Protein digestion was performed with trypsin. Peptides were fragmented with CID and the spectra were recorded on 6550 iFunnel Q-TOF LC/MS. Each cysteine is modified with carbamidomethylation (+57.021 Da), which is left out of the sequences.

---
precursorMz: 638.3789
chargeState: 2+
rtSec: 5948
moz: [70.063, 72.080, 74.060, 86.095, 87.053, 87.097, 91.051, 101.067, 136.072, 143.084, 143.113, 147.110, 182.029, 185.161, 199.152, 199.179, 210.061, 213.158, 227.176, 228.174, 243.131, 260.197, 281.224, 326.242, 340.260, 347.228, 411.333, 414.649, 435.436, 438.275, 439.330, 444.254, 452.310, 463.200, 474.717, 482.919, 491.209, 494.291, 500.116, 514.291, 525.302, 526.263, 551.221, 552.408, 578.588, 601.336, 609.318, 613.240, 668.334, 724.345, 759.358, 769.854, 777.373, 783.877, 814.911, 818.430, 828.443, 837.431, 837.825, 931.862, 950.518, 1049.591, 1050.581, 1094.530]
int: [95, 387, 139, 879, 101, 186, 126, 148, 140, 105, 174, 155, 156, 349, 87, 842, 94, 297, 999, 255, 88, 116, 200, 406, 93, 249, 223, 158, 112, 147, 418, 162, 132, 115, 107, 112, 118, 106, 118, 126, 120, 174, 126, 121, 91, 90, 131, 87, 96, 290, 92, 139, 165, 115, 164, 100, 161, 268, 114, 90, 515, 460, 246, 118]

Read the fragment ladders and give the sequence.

With a charge of 2+, the precursor at m/z 638.3789 amounts to 1274.743 Da as a neutral molecule.

The y ladder begins at 19.018 (water plus a proton) and is read from the C-terminus:
y1 147.110: +128.092 = K
y2 260.197: +113.087 = L/I
y3 347.228: +87.031 = S
y4 494.291: +147.063 = F
y5 609.318: +115.027 = D
y6 724.345: +115.027 = D
y7 837.431: +113.086 = L/I
y8 950.518: +113.087 = L/I
y9 1049.591: +99.073 = V
Spacing between the final y ion and MH+: 226.16 = possibly L/I + L/I

Stepping through the b ions from the N-terminus, beginning from a proton (1.007):
b2 227.176: +226.169 = possibly L/I + L/I
b3 326.242: +99.066 = V
b4 439.330: +113.088 = L/I
b5 552.408: +113.078 = L/I

Partial sequence: (226.169 Da)VLLDDFSLK. Mass does not tell L from I, so L stands for either.

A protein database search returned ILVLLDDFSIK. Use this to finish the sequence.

The gap of 226.169 is IL, calculated 226.168.
Its calculated mass is 1274.749 Da, and the precursor gives 1274.743.

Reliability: confident, 99%
Fragment ions:
m/z 147.110: y1
m/z 260.197: y2
m/z 347.228: y3
m/z 494.291: y4
m/z 609.318: y5
m/z 724.345: y6
m/z 837.431: y7
m/z 950.518: y8
m/z 1049.591: y9
m/z 525.302: y9++
m/z 227.176: b2
m/z 326.242: b3
m/z 439.330: b4
m/z 552.408: b5
m/z 199.179: a2
m/z 411.333: a4
m/z 213.158: internal LV
m/z 491.209: internal LDDF
m/z 72.080: immonium V
m/z 86.095: immonium L/I
m/z 87.097: immonium L/I iso1